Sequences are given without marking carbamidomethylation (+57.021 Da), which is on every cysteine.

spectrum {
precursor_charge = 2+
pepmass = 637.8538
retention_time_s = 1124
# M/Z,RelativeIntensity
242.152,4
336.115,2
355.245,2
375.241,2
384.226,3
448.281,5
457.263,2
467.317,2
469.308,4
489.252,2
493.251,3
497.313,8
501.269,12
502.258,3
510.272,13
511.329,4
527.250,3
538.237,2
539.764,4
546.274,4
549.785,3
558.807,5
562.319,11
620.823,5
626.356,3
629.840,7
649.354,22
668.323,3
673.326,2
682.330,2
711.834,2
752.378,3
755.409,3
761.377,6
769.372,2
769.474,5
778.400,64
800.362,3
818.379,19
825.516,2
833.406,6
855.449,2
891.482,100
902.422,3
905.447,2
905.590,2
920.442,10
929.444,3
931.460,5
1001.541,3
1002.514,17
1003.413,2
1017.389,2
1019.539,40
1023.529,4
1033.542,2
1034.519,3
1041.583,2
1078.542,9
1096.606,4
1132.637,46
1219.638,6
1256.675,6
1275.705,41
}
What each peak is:
448.281,y4
562.319,y5 +N
649.354,y6 +S
778.400,y7 +E
891.482,y8 +L
1019.539,y9 +Q
510.272,y9(2+)
1132.637,y10 +L
384.226,b4
497.313,b5 +L
626.356,b6 +E
761.377,y7-17
1001.541,y9-18
1002.514,y9-17
501.269,y9-18(2+)
242.152,internal LQ
What it could be:
- AALQLESNTISK, probability 99%
Molecular formula: C54H95N15O20
Cleavages seen: 7 of 11

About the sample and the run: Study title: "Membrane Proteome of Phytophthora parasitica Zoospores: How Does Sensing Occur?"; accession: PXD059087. The sample was prepared from Phytophthora nicotianae. Sample conditions: material: zoospore flagella membrane fraction; time: zoospore stage; medium: V8 liquid medium, then 2% water agar for 7 days, zoospores released in water; extract: membrane-enriched (Mem-PER), SDS-PAGE gel band in-gel tryptic digest. Cleavage enzyme: trypsin. Source instrument: timsTOF Pro.